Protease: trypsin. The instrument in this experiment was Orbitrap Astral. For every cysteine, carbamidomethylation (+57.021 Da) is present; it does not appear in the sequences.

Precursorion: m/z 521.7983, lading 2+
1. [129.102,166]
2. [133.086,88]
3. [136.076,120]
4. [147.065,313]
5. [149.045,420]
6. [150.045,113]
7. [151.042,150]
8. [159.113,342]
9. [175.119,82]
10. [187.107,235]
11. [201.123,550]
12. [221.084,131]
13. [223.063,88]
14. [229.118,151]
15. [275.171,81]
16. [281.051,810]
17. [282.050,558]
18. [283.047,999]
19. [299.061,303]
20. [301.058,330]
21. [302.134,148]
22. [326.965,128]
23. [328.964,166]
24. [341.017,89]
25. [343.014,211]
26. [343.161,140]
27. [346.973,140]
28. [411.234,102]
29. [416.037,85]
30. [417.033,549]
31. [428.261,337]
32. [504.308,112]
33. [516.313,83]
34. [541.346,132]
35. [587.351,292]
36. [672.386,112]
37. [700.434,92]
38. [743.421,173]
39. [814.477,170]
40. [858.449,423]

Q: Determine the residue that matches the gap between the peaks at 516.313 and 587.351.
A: They sit 71.038 apart, and that matches alanine (A) (residue mass 71.037).

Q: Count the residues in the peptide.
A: The peptide is 10 residues long.

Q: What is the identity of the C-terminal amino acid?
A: It is lysine (K).

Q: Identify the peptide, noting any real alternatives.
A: DLNLALQGAK
Estimated probability: 0.99

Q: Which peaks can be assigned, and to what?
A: 129.10: y1-H2O; 201.12: a2; 229.12: b2; 275.17: y3; 343.16: b3; 516.31: y5; 587.35: y6; 700.43: y7; 814.48: y8
Apparently also in the isolation window: SVDAMIPVGR (2+, m/z 522.78): 175.12: y1; 187.11: b2; 302.13: b3; 428.26: y4; 541.35: y5; 672.39: y6; 743.42: y7; 858.45: y8